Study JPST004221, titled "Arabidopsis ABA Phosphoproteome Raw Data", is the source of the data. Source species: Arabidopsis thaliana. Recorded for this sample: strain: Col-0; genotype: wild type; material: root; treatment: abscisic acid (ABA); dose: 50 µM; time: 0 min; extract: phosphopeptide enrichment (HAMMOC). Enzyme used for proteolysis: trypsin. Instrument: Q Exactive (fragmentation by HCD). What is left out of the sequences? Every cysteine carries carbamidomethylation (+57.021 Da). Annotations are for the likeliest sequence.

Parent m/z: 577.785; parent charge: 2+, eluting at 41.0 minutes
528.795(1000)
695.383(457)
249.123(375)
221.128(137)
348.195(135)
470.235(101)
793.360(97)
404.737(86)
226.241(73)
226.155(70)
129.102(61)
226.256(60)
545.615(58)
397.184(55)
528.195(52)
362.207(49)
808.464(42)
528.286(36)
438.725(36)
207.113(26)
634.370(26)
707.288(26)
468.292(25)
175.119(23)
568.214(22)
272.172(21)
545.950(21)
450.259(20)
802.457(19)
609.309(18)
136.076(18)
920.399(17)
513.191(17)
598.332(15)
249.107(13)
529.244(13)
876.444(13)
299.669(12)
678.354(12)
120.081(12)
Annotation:
m/z 175.119: y1 +R
m/z 568.214: y4 +PES[Phospho]
m/z 793.360: y6 +PK
m/z 397.184: y6²⁺
m/z 249.123: b2 +TF
m/z 362.207: b3 +I
m/z 470.235: y4-H3PO4
m/z 598.332: y5-H3PO4
m/z 299.669: y5-H3PO4²⁺
m/z 695.383: y6-H3PO4
m/z 348.195: y6-H3PO4²⁺
m/z 808.464: y7-H3PO4
m/z 404.737: y7-H3PO4²⁺
m/z 221.128: a2
m/z 528.795: prec-H3PO4²⁺
m/z 226.155: int(PK)
m/z 120.081: imm. F
Best candidate: TFIPKPES[Phospho]R (prob. 99%)
PTMs: phosphorylation on S8; Explained intensity: 80%; Observed mass: 1153.555 Da; Order taken from the database: T1-F2, P4-K5, P6-S8